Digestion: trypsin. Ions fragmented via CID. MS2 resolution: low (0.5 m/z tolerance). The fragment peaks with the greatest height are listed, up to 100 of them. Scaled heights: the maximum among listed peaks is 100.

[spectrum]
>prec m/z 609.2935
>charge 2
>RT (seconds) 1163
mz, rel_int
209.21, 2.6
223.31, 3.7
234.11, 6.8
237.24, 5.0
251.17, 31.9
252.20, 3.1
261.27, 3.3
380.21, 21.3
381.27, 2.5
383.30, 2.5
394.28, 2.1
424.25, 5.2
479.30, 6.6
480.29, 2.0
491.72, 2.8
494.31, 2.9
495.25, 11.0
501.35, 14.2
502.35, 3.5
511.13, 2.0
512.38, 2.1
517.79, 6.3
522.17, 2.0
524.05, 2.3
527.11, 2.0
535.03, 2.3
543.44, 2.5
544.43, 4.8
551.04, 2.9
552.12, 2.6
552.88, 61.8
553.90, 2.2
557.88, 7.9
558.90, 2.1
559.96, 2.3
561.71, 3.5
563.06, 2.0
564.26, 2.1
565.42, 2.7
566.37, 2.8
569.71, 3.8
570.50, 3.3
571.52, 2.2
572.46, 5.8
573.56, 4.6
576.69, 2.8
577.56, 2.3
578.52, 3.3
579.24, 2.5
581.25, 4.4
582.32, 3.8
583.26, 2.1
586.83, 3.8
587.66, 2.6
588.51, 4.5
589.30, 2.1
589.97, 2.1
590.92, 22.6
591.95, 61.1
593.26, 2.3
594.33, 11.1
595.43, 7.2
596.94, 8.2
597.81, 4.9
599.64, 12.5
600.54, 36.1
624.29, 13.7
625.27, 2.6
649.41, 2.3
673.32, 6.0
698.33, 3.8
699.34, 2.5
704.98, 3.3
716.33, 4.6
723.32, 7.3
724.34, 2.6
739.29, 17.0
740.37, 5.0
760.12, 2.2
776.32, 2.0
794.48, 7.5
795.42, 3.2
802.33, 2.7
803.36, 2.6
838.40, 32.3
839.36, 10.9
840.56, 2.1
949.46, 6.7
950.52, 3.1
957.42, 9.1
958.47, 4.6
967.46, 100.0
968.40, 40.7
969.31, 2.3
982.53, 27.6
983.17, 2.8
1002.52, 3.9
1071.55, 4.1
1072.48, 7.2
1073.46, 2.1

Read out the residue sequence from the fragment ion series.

The precursor m/z of 609.2935 at charge 2+ translates to a neutral mass of 1216.572 Da.

y series (read from the C-terminus; start 19.018, water plus a proton):
y2 261.27: +242.25 = a gap, perhaps E + L/I, or K/Q + N
y3 424.25: +162.98 = Y
y4 495.25: +71.00 = A
y5 624.29: +129.04 = E
y6 739.29: +115.00 = D
y7 838.40: +99.11 = V
y8 967.46: +129.06 = E
Delta mass, final y ion to intact peptide (MH+): 250.12 = a gap, perhaps H + L/I, or S + Y

b series, N-terminal end first, starting from the mass of a proton (1.007):
b2 251.17: +250.16 = a gap, perhaps H + L/I, or S + Y
b3 380.21: +129.04 = E
b4 479.30: +99.09 = V
b5 594.33: +115.03 = D
b6 723.32: +128.99 = E
b8 957.42: +234.10 = a gap, perhaps A + Y, or F + S, or H + P, or M(+15.99) + S
b9 1071.55: +114.13 = N
MH+ - H2O - last b ion: 128.02 = K/Q

So far the sequence reads [250.16]EVDEAYN(K/Q), with masses in place of the unread parts.

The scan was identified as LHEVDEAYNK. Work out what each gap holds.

- LH: calculated 250.143, observed 250.16
The whole peptide comes to 1216.572 Da, against 1216.572 measured.

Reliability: almost certain
Assignments:
b2	251.17
y2	261.27
b3	380.21
b3 isotope	381.27
y3	424.25
b4	479.30
b4 isotope	480.29
y4	495.25
y9^2+	552.88
b5	594.33
parent-18^2+	600.54
y5	624.29
y5 isotope	625.27
b6	723.32
b6 isotope	724.34
y6	739.29
y6 isotope	740.37
b7-18	776.32
y7	838.40
y7 isotope	839.36
y8-18	949.46
y8-18 isotope	950.52
b8	957.42
b8 isotope	958.47
y8	967.46
y8 isotope	968.40
b9	1071.55